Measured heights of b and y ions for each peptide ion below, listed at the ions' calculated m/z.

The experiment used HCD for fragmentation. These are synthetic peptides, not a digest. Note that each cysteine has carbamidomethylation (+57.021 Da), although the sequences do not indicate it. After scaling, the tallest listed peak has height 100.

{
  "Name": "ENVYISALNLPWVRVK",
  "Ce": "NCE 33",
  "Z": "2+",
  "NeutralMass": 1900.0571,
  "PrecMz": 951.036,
  "peaks": [[147.113, 3, "y1"], [244.093, 53, "b2"], [343.161, 72, "b3"], [402.282, 14, "y3"], [506.225, 20, "b4"], [562.851, 3, "y9++"], [619.309, 9, "b5"], [777.378, 4, "b7"], [779.959, 8, "y13++"], [784.483, 81, "y6"], [897.567, 18, "y7"], [1011.610, 40, "y8"], [1124.694, 30, "y9"], [1195.731, 25, "y10"], [1282.763, 100, "y11"], [1395.847, 39, "y12"], [1558.910, 24, "y13"]]
}

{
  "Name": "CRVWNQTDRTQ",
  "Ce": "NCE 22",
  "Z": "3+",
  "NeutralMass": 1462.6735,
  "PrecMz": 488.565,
  "peaks": [[147.076, 52, "y1"], [248.124, 4, "y2"], [301.647, 12, "b4++"], [310.654, 8, "y5++"], [317.139, 5, "b2"], [358.668, 36, "b5++"], [374.683, 8, "y6++"], [404.225, 7, "y3"], [416.207, 12, "b3"], [422.698, 39, "b6++"], [431.704, 4, "y7++"], [473.222, 21, "b7++"], [519.252, 74, "y4"], [602.287, 34, "b4"], [608.786, 5, "b9++"], [620.300, 100, "y5"], [659.309, 17, "b10++"], [716.330, 32, "b5"], [748.358, 25, "y6"], [844.388, 10, "b6"], [862.401, 9, "y7"]]
}

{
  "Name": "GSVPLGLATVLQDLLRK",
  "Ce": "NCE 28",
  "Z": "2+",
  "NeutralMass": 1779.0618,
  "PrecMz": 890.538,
  "peaks": [[147.113, 3, "y1"], [244.129, 1, "b3"], [303.214, 2, "y2"], [341.182, 2, "b4"], [416.298, 2, "y3"], [454.266, 1, "b5"], [511.287, 1, "b6"], [529.382, 4, "y4"], [624.372, 3, "b7"], [635.398, 1, "y11++"], [663.909, 8, "y12++"], [695.409, 2, "b8"], [768.977, 100, "y14++"], [772.468, 6, "y6"], [818.511, 5, "y15++"], [885.552, 14, "y7"], [895.525, 1, "b10"], [984.620, 6, "y8"], [1085.668, 13, "y9"], [1156.705, 19, "y10"], [1269.789, 4, "y11"], [1326.810, 11, "y12"], [1439.894, 2, "y13"], [1536.947, 7, "y14"]]
}

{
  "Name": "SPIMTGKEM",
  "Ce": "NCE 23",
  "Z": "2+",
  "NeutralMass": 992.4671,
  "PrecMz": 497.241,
  "peaks": [[150.058, 16, "y1"], [185.092, 36, "b2"], [279.101, 6, "y2"], [298.176, 42, "b3"], [405.198, 16, "y7++"], [422.715, 16, "b8++"], [429.217, 20, "b4"], [453.725, 60, "y8++"], [464.217, 27, "y4"], [530.264, 20, "b5"], [565.265, 73, "y5"], [696.305, 100, "y6"], [715.381, 15, "b7"], [809.390, 52, "y7"], [844.423, 20, "b8"]]
}

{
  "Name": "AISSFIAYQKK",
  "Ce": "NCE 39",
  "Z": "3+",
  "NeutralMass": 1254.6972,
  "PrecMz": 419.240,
  "peaks": [[147.113, 30, "y1"], [185.128, 46, "b2"], [272.160, 4, "b3"], [275.208, 92, "y2"], [283.668, 2, "y4++"], [319.187, 2, "y5++"], [359.193, 1, "b4"], [375.729, 5, "y6++"], [403.266, 30, "y3"], [449.263, 2, "y7++"], [492.779, 1, "y8++"], [506.261, 3, "b5"], [566.330, 49, "y4"], [619.345, 3, "b6"], [637.367, 100, "y5"], [750.451, 38, "y6"], [897.519, 9, "y7"], [984.551, 2, "y8"], [1071.583, 2, "y9"]]
}

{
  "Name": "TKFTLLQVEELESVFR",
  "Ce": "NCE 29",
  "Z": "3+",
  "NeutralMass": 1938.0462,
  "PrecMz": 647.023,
  "peaks": [[175.119, 13, "y1"], [230.150, 17, "b2"], [319.169, 1, "y5++"], [322.187, 25, "y2"], [352.721, 6, "b6++"], [375.711, 4, "y6++"], [377.218, 5, "b3"], [416.750, 16, "b7++"], [421.256, 18, "y3"], [466.284, 5, "b8++"], [478.266, 7, "b4"], [504.753, 1, "y8++"], [508.288, 80, "y4"], [530.805, 3, "b9++"], [554.288, 2, "y9++"], [591.350, 25, "b5"], [595.327, 4, "b10++"], [618.317, 2, "y10++"], [637.330, 100, "y5"], [651.869, 1, "b11++"], [674.859, 1, "y11++"], [704.434, 31, "b6"], [750.414, 56, "y6"], [759.906, 1, "b13++"], [832.493, 39, "b7"], [879.457, 61, "y7"], [931.561, 15, "b8"], [1008.500, 56, "y8"], [1060.604, 7, "b9"], [1107.568, 27, "y9"], [1189.646, 14, "b10"], [1235.627, 4, "y10"], [1302.730, 2, "b11"], [1348.711, 1, "y11"]]
}

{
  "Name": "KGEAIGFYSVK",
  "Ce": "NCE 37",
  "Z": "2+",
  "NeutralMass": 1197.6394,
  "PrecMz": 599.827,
  "peaks": [[147.113, 100, "y1"], [186.124, 19, "b2"], [246.181, 40, "y2"], [315.166, 21, "b3"], [322.176, 1, "y5++"], [333.213, 60, "y3"], [352.192, 1, "b7++"], [386.203, 28, "b4"], [477.240, 4, "b9++"], [496.277, 50, "y4"], [499.287, 29, "b5"], [507.269, 1, "y9++"], [556.309, 24, "b6"], [643.345, 16, "y5"], [700.366, 73, "y6"], [703.377, 58, "b7"], [813.451, 29, "y7"], [866.441, 23, "b8"], [884.488, 25, "y8"], [953.473, 22, "b9"], [1013.530, 13, "y9"], [1052.541, 8, "b10"], [1070.552, 49, "y10"]]
}

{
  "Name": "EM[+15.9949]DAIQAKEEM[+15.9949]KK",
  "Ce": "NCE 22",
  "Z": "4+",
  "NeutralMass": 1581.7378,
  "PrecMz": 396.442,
  "peaks": [[147.113, 4, "y1"], [211.625, 7, "y3++"], [275.208, 1, "y2"], [276.147, 1, "y4++"], [277.085, 3, "b2"], [293.825, 1, "y7+++"], [336.511, 13, "y8+++"], [374.206, 26, "y9+++"], [392.112, 2, "b3"], [397.885, 21, "y10+++"], [404.715, 7, "y6++"], [422.243, 1, "y3"], [436.227, 100, "y11+++"], [440.234, 59, "y7++"], [463.149, 21, "b4"], [485.239, 7, "y12+++"], [504.263, 79, "y8++"], [551.286, 2, "y4"], [560.805, 44, "y9++"], [576.233, 6, "b5"], [581.258, 1, "b10++"], [596.324, 5, "y10++"], [653.837, 1, "y11++"], [680.328, 5, "y5"], [704.292, 1, "b6"], [808.423, 1, "y6"]]
}

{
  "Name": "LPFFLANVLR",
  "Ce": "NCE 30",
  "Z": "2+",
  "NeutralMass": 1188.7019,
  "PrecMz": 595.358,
  "peaks": [[175.119, 13, "y1"], [211.144, 35, "b2"], [288.203, 4, "y2"], [358.213, 14, "b3"], [490.290, 8, "y8++"], [501.314, 11, "y4"], [505.281, 17, "b4"], [538.816, 100, "y9++"], [572.352, 40, "y5"], [618.365, 6, "b5"], [685.436, 40, "y6"], [689.402, 4, "b6"], [832.504, 48, "y7"], [979.572, 43, "y8"], [1076.625, 11, "y9"]]
}

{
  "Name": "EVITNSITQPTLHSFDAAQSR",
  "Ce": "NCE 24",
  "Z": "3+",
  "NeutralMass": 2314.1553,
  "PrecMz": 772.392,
  "peaks": [[175.119, 2, "y1"], [229.118, 86, "b2"], [262.151, 2, "y2"], [342.202, 27, "b3"], [390.210, 2, "y3"], [443.250, 12, "b4"], [461.247, 1, "y4"], [509.739, 7, "y9++"], [532.284, 13, "y5"], [557.293, 3, "b5"], [566.281, 4, "y10++"], [644.325, 7, "b6"], [647.311, 6, "y6"], [665.331, 78, "y12++"], [729.360, 13, "y13++"], [779.884, 100, "y14++"], [794.379, 3, "y7"], [836.426, 40, "y15++"], [879.942, 57, "y16++"], [881.411, 12, "y8"], [927.965, 3, "b17++"], [936.964, 56, "y17++"], [987.487, 81, "y18++"], [1018.470, 9, "y9"], [1027.513, 2, "b19++"], [1044.029, 28, "y19++"], [1232.602, 2, "y11"], [1329.655, 13, "y12"], [1558.761, 1, "y14"]]
}